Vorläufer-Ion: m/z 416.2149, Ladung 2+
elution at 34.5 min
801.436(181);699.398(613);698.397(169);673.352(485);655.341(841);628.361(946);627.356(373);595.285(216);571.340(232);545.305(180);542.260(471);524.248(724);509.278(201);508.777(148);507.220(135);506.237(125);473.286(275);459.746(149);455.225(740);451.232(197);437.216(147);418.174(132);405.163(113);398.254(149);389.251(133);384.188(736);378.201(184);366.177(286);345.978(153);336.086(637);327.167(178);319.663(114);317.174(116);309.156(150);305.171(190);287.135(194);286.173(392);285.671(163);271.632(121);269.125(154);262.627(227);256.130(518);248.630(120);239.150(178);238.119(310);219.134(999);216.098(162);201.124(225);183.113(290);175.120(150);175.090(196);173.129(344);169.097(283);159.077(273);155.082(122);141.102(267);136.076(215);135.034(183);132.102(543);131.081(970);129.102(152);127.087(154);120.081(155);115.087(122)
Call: SAPASQASL 98%
Modified residues: none; Theoretical neutral mass: 830.4134 Da; Bonds covered: 6 of 8; Protein match: Nuclear mitotic apparatus protein 1 (NUMA1, Q14980); Organism: Homo sapiens; Measured neutral mass: 830.415 Da; Residues the ladder does not order: S1-A2, S5-Q6
What each peak is: {"a2+": 131.081, "y1+": 132.102, "b2+": 159.077, "y2-H2O+": 201.124, "y2+": 219.134, "b3-H2O+": 238.119, "b3+": 256.130, "int. ASQ-H2O": 269.125, "int. ASQ": 287.135, "b4-H2O+": 309.156, "b4+": 327.167, "int. PASQ": 384.188, "int. PASQA": 455.225, "b6-H2O+": 524.248, "b6+": 542.260, "b7-H2O+": 595.285, "y7-H2O+": 655.341, "y7+": 673.352}

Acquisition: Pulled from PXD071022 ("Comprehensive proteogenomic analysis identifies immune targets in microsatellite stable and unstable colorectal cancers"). The sample was sourced from Homo sapiens. The peptides were not produced by a protease digestion step. Data acquired on Orbitrap Ascend.